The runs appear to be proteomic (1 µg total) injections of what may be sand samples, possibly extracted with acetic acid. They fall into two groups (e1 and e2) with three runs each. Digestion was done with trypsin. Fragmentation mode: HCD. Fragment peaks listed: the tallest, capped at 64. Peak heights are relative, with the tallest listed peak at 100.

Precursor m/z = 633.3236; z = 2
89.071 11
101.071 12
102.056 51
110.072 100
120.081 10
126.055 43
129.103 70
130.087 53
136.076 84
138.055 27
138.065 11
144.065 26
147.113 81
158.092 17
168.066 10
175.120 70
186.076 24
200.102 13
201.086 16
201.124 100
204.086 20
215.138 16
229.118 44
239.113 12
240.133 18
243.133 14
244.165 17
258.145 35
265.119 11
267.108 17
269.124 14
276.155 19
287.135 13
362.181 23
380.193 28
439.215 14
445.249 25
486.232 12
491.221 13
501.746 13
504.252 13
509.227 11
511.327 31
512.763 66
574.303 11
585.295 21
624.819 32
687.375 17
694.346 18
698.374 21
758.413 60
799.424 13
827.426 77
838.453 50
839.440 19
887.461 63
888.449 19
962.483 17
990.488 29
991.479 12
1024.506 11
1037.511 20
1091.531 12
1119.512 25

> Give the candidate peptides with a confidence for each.
- RAEEVLEYEK 99%

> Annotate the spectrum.
  147.113 y_1
  276.155 y_2
  439.215 y_3
  486.232 b_4
  585.295 b_5
  698.374 b_6
  827.426 b_7
  990.488 b_8
  1119.512 b_9
  129.103 y_1-H2O
  130.087 y_1-NH3
  258.145 y_2-H2O
  1091.531 y_9-H2O
  799.424 a_7
  624.819 precursor-NH3²⁺
  102.056 immonium E
  136.076 immonium Y

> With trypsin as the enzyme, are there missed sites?
Cleavage did not occur after R1; the total is 1.

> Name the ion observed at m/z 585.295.
For m/z 585.295, the assignment is b_5: the first 5 residues (RAEEV), charge 1+.

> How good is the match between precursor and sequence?
Against the calculated m/z of 633.3222, the error is +2.1 ppm.

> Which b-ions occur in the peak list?
b4, b5, b6, b7, b8 and b9.